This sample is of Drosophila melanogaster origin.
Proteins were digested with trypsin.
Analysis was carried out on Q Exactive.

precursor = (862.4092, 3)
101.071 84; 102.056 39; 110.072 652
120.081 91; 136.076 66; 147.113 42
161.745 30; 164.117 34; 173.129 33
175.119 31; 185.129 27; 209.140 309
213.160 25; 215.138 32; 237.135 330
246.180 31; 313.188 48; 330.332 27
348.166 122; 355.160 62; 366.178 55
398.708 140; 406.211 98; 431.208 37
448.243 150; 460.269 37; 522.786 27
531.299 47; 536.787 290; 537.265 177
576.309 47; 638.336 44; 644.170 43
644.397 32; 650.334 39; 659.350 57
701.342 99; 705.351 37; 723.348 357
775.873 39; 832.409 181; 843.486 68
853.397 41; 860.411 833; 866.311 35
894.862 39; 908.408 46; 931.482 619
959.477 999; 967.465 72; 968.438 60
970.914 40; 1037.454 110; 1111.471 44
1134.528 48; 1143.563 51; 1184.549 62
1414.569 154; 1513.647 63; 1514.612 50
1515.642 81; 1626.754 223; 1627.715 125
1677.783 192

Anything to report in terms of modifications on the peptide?
Yes; oxidation on M6 and carbamidomethylation on C19.

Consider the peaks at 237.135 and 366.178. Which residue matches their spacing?
Gap: 129.043 | Match: glutamate (E) | Residue mass: 129.043

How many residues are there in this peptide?
Peptide length = 21 residues.

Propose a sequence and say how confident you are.
#1 HVEPLM[Oxidation]HVIVDDFEEEIMC[Carbamidomethyl]VK - 99%

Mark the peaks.
102.06 immonium E, 110.07 immonium H, 120.08 immonium F, 147.11 y1, 209.14 a2, 213.16 internal-VI, 237.14 b2, 246.18 y2, 348.17 b3-18, 366.18 b3, 406.21 y3, 536.79 b9^2+, 576.31 b5, 650.33 y5, 659.35 b6-64, 701.34 b12^2+, 705.35 b6-18, 723.35 b6, 832.41 a7, 860.41 b7, 908.41 y7, 931.48 a8, 959.48 b8, 968.44 b16^2+, 1037.45 y8, 1184.55 y9, 1414.57 y11, 1513.65 y12, 1626.75 y13, 1677.78 b14
Probably mixed in: ALQLQGMYEVHVDSMDYPEQAAEGAALAVWR, charge 4, m/z 862.91; its peaks: 175.12 y1, 185.13 b2, 313.19 b3, 460.27 y3, 531.30 y4, 843.49 y8